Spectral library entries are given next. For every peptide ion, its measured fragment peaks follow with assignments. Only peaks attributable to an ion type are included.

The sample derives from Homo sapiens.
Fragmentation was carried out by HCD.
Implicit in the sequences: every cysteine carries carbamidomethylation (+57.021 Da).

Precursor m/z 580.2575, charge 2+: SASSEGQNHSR
1) 1001.439 (50%) [y9]
2) 914.408 (44%) [y8]
3) 827.377 (41%) [y7]
4) 810.349 (12%) [y7-NH3]
5) 698.331 (100%) [y6]
6) 681.307 (14%) [y6-NH3]
7) 641.310 (17%) [y5]
8) 513.252 (30%) [y4]
9) 501.223 (52%) [y9(2+)]
10) 492.713 (17%) [y9-NH3(2+)]
11) 457.707 (25%) [y8(2+)]
12) 405.187 (10%) [y7-H2O(2+)]
13) 399.209 (26%) [y3]
14) 349.668 (17%) [y6(2+)]
15) 315.129 (11%) [b4-H2O]
16) 262.152 (24%) [y2]
17) 246.107 (15%) [b3]
18) 228.097 (17%) [b3-H2O]
19) 217.082 (11%) [SE internal]
20) 175.118 (25%) [y1]
21) 175.071 (14%) [SS internal]
22) 159.076 (83%) [b2]
23) 157.060 (13%) [SS-H2O internal]
24) 131.081 (100%) [a2]
25) 102.055 (13%) [imm. E]
Assignment confidence: almost certain, 99%

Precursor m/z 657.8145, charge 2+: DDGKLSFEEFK
1) 1021.439 (7%) [b9]
2) 899.452 (92%) [y7]
3) 786.367 (71%) [y6]
4) 699.332 (20%) [y5]
5) 648.810 (7%) [prec-H2O(2+)]
6) 600.304 (11%) [y10(2+)]
7) 542.790 (32%) [y9(2+)]
8) 529.260 (16%) [b5]
9) 511.251 (8%) [b5-H2O]
10) 493.191 (12%) [SFEE internal]
11) 423.223 (8%) [y3]
12) 406.161 (8%) [FEE internal]
13) 405.212 (14%) [y3-H2O]
14) 398.168 (13%) [b4-H2O]
15) 294.181 (57%) [y2]
16) 276.169 (6%) [y2-H2O]
17) 259.092 (13%) [EE internal]
18) 231.061 (7%) [b2]
19) 186.124 (37%) [GK internal]
20) 147.113 (34%) [y1]
21) 130.086 (19%) [y1-NH3]
22) 129.102 (100%) [y1-H2O]
23) 120.081 (26%) [imm. F]
Assignment confidence: almost certain, 99%

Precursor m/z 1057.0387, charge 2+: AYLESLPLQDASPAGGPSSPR
1) 1636.849 (4%) [y17]
2) 1436.727 (100%) [y15]
3) 1339.682 (3%) [y14]
4) 1226.587 (8%) [y13]
5) 983.495 (10%) [y11]
6) 912.459 (13%) [y10]
7) 825.423 (28%) [y9]
8) 718.866 (14%) [y15(2+)]
9) 677.353 (2%) [b6]
10) 659.345 (7%) [b6-H2O]
11) 657.336 (4%) [y7]
12) 600.315 (3%) [y6]
13) 564.272 (11%) [b5]
14) 546.263 (9%) [b5-H2O]
15) 477.237 (7%) [b4]
16) 454.235 (3%) [PLQD internal]
17) 406.203 (4%) [YLE internal]
18) 348.195 (10%) [b3]
19) 339.207 (4%) [PLQ internal]
20) 272.173 (3%) [y2]
21) 235.109 (7%) [b2]
22) 207.114 (3%) [a2]
23) 136.077 (8%) [imm. Y]
Assignment confidence: almost certain, 99%

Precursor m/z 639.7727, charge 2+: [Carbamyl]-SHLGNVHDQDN
1) 1011.448 (38%) [y9]
2) 994.422 (16%) [y9-NH3]
3) 898.360 (66%) [y8]
4) 881.338 (22%) [y8-NH3]
5) 788.378 (11%) [b7]
6) 651.313 (22%) [b6]
7) 631.261 (39%) [prec-NH3(2+)]
8) 628.230 (31%) [y5]
9) 574.755 (25%) [y10(2+)]
10) 573.748 (24%) [b10(2+)]
11) 565.235 (19%) [b10-NH3(2+)]
12) 552.248 (32%) [b5]
13) 496.176 (10%) [HDQD internal]
14) 452.205 (19%) [b8(2+)]
15) 381.188 (31%) [b3]
16) 359.118 (11%) [y3-NH3]
17) 268.103 (100%) [b2]
18) 250.093 (36%) [b2-H2O]
19) 244.092 (14%) [DQ internal]
Assignment confidence: almost certain, 99%

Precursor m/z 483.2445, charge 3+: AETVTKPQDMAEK
1) 1047.524 (21%) [y9]
2) 818.380 (100%) [y7]
3) 679.842 (13%) [y12-H2O(2+)]
4) 624.323 (75%) [y11(2+)]
5) 615.817 (7%) [y11-NH3(2+)]
6) 615.323 (6%) [y11-H2O(2+)]
7) 573.801 (17%) [y10(2+)]
8) 524.267 (36%) [y9(2+)]
9) 478.235 (16%) [y4]
10) 477.245 (7%) [prec-H2O(3+)]
11) 473.738 (13%) [y8(2+)]
12) 409.694 (12%) [y7(2+)]
13) 302.173 (4%) [TVT internal]
14) 302.139 (5%) [b3]
15) 230.153 (32%) [TK internal]
16) 201.125 (22%) [TV internal]
17) 201.089 (46%) [b2]
18) 173.130 (35%) [TV-CO internal]
19) 173.094 (81%) [a2]
20) 147.114 (12%) [y1]
21) 130.088 (5%) [y1-NH3]
22) 129.104 (55%) [y1-H2O]
Assignment confidence: almost certain, 99%